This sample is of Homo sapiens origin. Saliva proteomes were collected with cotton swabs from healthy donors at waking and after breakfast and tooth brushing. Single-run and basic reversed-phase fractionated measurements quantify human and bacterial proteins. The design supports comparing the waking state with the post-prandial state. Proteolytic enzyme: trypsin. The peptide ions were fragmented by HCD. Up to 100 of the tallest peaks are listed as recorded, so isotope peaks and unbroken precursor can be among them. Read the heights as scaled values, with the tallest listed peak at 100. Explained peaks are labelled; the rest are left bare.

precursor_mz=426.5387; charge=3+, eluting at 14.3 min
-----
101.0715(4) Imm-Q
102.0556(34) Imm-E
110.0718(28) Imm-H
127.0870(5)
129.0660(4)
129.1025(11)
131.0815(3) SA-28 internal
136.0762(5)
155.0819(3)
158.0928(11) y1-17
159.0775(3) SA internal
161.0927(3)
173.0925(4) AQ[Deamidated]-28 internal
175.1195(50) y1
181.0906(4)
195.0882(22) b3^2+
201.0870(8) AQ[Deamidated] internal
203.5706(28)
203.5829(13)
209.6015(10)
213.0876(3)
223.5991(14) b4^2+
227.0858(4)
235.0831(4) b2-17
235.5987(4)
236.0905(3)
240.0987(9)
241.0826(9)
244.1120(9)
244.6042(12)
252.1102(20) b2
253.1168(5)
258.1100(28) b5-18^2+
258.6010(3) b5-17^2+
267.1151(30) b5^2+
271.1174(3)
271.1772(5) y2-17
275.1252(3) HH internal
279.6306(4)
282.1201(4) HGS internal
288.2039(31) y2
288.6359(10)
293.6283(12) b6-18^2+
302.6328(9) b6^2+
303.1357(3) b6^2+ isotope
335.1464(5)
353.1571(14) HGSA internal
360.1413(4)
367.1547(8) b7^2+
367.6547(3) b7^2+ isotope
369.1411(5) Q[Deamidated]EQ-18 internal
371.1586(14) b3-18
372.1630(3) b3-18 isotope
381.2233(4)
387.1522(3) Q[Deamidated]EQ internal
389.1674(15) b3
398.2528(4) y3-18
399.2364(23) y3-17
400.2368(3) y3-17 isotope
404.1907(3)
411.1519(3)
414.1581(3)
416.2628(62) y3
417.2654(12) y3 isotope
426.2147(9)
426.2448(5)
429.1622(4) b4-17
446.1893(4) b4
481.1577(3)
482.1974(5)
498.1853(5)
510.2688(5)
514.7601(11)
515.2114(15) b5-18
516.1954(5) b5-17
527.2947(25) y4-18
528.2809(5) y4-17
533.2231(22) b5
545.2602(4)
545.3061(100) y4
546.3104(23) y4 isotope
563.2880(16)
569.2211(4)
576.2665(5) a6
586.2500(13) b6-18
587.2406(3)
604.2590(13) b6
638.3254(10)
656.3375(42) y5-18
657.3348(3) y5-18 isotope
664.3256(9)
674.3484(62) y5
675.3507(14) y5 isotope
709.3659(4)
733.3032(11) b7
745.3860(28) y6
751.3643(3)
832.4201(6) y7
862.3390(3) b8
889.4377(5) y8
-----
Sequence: NHHGSAQ[Deamidated]EQLR
ID confidence: very strong, 99%
Mods: deamidation on Q7
Elemental formula: C51H80N20O19
Monoisotopic mass: 1276.5909 Da
Precursor error: +2.7 ppm
Species: Homo sapiens
Order not shown by the fragments: N1-H2